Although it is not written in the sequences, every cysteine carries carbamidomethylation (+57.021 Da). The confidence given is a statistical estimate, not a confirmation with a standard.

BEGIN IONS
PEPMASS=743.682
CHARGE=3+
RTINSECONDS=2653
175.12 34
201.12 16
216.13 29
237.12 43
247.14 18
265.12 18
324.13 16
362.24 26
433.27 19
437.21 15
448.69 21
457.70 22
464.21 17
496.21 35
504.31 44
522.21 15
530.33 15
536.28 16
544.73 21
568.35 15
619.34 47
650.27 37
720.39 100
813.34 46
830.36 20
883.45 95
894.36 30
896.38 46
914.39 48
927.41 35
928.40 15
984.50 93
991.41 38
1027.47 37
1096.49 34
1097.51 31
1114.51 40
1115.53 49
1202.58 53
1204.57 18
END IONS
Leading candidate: KYDDQYTLSMTYTDAASKK
ID confidence: 99%
Other contenders: nothing close
Molecular formula: C97H149N23O35S
Cleavages seen: 12 of 18
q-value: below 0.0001
Source protein: Signal peptidase complex subunit 2 (DPMN_033680, A0A9D4M7G4)
Position in protein: 138-156
Taxon: Dreissena polymorpha
Measured neutral mass: 2228.024 Da
Fragment assignments: {"int. LS": 201.12, "int. SK": 216.13, "int. YT-CO": 237.12, "int. YT": 265.12, "y(3)": 362.24, "y(4)": 433.27, "b(7)-H2O²⁺": 448.69, "b(7)²⁺": 457.70, "y(5)": 504.31, "y(6)": 619.34, "b(5)": 650.27, "y(7)": 720.39, "b(6)": 813.34, "y(8)": 883.45, "b(7)-H2O": 896.38, "b(7)": 914.39, "y(9)": 984.50, "b(8)": 1027.47, "b(9)-H2O": 1096.49, "b(9)": 1114.51, "y(10)": 1115.53, "y(11)": 1202.58}

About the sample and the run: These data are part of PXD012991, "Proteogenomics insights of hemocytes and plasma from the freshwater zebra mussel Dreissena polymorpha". The biological source of the sample is Dreissena polymorpha. The digesting enzyme was trypsin. The mass spectrometer was Q Exactive.